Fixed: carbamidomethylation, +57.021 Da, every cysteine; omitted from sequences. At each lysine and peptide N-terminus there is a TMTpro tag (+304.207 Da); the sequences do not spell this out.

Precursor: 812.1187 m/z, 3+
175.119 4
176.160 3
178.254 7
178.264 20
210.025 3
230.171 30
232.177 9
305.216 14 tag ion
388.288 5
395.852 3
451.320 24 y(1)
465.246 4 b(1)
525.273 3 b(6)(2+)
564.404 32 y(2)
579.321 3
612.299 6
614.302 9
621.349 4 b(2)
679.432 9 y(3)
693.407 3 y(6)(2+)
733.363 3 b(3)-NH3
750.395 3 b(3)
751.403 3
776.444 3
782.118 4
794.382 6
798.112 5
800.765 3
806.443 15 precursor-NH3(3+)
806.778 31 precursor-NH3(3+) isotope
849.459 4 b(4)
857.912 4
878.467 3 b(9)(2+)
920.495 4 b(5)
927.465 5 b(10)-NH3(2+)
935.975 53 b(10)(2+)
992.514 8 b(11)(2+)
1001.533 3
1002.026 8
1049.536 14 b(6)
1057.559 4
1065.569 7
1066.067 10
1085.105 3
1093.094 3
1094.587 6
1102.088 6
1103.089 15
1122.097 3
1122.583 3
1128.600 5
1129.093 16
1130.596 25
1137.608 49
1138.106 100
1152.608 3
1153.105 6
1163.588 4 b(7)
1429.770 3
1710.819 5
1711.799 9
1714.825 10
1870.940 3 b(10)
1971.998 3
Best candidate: CREVAENCKDIK
How sure: 99%
Modifications: only the fixed ones
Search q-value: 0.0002
From protein: Isocitrate dehydrogenase [NAD] subunit alpha, mitochondrial (Idh3a, Q9D6R2)
Residues: 215-226
Taxon: Mus musculus
Precursor neutral mass: 2433.334 Da
Order taken from the database: C8-K9

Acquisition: The biological material was derived from Mus musculus. Sample conditions: material: heart. The peptides come from proteins digested with trypsin. How were the spectra acquired? On Orbitrap Fusion Lumos, using HCD.